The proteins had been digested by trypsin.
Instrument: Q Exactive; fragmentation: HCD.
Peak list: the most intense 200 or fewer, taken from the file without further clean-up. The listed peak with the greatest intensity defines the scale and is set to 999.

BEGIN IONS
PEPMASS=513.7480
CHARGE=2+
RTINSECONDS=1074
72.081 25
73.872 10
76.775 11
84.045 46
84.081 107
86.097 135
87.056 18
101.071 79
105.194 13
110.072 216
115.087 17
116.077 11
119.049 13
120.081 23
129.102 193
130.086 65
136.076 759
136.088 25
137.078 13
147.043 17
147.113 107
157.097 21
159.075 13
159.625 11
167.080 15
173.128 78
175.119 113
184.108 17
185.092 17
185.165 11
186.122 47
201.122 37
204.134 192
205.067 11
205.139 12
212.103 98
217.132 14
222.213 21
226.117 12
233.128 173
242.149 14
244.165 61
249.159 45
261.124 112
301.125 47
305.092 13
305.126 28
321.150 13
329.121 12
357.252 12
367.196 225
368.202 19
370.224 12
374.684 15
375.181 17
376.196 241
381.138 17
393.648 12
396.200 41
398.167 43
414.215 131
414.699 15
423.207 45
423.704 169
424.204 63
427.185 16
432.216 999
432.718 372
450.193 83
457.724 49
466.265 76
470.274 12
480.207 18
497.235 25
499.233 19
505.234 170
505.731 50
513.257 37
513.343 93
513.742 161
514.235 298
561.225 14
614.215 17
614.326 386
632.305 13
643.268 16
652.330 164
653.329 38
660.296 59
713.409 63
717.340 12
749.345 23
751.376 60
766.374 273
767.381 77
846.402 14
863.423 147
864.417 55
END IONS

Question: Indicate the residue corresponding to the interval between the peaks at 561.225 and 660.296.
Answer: The peaks are 99.071 apart, matching valine (V) with residue mass 99.068.

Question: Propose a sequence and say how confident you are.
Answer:
  YPNGEVYGK (prob. 99%)

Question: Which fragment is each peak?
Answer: 72.081 (imm(V)) | 84.045 (imm(E-H2O)) | 84.081 (imm(K-NH3)) | 87.056 (imm(N)) | 129.102 (y1-H2O) | 130.086 (y1-NH3) | 136.076 (imm(Y)) | 137.078 (imm(Y) isotope) | 147.113 (y1) | 184.108 (PN-CO internal) | 186.122 (y2-H2O) | 204.134 (y2) | 205.139 (y2 isotope) | 212.103 (PN internal) | 233.128 (a2) | 261.124 (b2) | 367.196 (y3) | 368.202 (y3 isotope) | 374.684 (y7-H2O++) | 375.181 (y7-NH3++) | 398.167 (PNGE internal) | 423.207 (y8-H2O++) | 423.704 (y8-NH3++) | 424.204 (y8-NH3++ isotope) | 432.216 (y8++) | 432.718 (y8++ isotope) | 466.265 (y4) | 497.235 (PNGEV internal) | 505.234 (precursor-NH3++) | 505.731 (precursor-NH3++ isotope) | 561.225 (b5) | 632.305 (a6) | 643.268 (b6-NH3) | 652.330 (y6) | 653.329 (y6 isotope) | 660.296 (b6) | 749.345 (y7-NH3) | 766.374 (y7) | 767.381 (y7 isotope) | 846.402 (y8-NH3) | 863.423 (y8)

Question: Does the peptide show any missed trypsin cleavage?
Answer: No missed cleavages.